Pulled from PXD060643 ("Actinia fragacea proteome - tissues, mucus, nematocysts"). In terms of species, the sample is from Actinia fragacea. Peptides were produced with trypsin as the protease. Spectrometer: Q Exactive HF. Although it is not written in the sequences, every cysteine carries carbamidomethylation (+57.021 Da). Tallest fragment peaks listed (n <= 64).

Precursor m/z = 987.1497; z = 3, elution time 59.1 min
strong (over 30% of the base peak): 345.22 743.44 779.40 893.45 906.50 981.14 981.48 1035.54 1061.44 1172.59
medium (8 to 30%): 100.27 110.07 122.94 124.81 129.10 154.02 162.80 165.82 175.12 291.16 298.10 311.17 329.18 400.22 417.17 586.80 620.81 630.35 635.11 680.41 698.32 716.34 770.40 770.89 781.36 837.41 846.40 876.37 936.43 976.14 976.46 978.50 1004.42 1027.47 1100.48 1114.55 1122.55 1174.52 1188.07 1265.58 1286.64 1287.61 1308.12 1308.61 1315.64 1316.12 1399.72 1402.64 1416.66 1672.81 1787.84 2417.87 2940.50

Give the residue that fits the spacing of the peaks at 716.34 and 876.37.
Spacing 160.03 -> cysteine (C) with carbamidomethylation, residue mass 160.03.

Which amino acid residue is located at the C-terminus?
Arginine, R.

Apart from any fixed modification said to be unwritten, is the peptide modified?
Negative.

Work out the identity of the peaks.
175.12 is y1, 345.22 is y3, 630.35 is y6, 743.44 is y7, 906.50 is y8, 1035.54 is y9, 1172.59 is y10, 586.80 is y10^2+, 1286.64 is y11, 1399.72 is y12, 779.40 is y14^2+, 1672.81 is y15, 893.45 is y16^2+, 978.50 is y18^2+, 1122.55 is y20^2+, 1188.07 is y21^2+, 1316.12 is y23^2+, 329.18 is b3, 716.34 is b6, 876.37 is b7, 1004.42 is b8, 1061.44 is b9, 1174.52 is b10, 1287.61 is b11, 1402.64 is b12, 1787.84 is b16, 1027.47 is b18^2+, 1308.12 is b23^2+, 770.40 is y14-H2O^2+, 770.89 is y14-NH3^2+, 311.17 is b3-H2O, 698.32 is b6-H2O, 1100.48 is b19-NH3^2+, 981.14 is prec-H2O^3+, 981.48 is prec-NH3^3+, 110.07 is immonium H

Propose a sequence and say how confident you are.
KAEQQMCQGILDGTLNHEYLGIDGLR
Match confidence: 99%
Could also be: -

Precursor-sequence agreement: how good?
Referenced to the computed m/z of 987.1515, the error is -1.9 ppm.

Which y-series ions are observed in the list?
y1, y3, y6, y7, y8, y9, y10, y11, y12, y14, y15, y16, y18, y20, y21 and y23.